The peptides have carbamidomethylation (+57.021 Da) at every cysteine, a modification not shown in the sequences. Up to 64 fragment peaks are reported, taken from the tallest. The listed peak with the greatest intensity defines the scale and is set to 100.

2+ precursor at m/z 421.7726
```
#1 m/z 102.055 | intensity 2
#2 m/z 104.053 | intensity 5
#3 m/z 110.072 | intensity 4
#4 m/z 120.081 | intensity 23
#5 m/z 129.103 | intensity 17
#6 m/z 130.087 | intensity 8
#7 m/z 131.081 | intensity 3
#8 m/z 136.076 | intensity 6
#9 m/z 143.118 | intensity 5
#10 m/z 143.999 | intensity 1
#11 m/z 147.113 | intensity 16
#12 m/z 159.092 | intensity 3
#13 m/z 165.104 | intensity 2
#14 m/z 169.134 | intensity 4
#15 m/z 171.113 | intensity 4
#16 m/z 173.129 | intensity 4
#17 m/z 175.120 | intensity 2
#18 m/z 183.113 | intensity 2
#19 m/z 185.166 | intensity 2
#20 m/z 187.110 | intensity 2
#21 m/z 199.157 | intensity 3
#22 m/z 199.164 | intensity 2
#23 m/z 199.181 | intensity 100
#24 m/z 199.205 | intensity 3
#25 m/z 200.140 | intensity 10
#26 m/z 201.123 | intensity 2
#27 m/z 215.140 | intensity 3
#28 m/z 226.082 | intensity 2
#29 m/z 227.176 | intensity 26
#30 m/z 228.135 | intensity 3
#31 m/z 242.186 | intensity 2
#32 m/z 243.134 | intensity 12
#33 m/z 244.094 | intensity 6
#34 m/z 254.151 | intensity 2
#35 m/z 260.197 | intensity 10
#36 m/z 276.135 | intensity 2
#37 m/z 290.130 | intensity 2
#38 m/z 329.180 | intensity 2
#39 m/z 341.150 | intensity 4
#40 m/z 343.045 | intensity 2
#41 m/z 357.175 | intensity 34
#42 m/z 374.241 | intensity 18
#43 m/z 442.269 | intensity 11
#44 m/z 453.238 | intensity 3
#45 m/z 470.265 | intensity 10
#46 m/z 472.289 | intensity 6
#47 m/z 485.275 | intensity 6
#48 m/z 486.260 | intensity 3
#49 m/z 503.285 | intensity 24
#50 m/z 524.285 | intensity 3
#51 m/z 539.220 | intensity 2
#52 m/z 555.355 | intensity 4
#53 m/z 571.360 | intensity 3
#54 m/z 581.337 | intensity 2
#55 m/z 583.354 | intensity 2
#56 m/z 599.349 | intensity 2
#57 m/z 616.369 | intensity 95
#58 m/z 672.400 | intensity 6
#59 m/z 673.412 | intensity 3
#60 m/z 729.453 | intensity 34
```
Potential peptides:
1. IILENLK | low
2. LLLENIK | low
3. ILIENLK | very low
The I/L forms fit the peaks equally well.
Fragment ions (top candidate): 147.113 is y1, 260.197 is y2, 374.241 is y3, 503.285 is y4, 616.369 is y5, 729.453 is y6, 227.176 is b2, 129.103 is y1-H2O, 130.087 is y1-NH3, 242.186 is y2-H2O, 485.275 is y4-H2O, 486.260 is y4-NH3, 199.181 is a2, 200.140 is internal NL-CO, 215.140 is internal LE-CO, 226.082 is internal EN-H2O, 228.135 is internal NL, 243.134 is internal LE, 244.094 is internal EN, 357.175 is internal LEN, 470.265 is internal ILEN, 102.055 is Imm-E

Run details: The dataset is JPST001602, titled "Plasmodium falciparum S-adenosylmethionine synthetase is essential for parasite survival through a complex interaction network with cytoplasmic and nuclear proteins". Digestion enzyme: trypsin. The fragments were produced by HCD.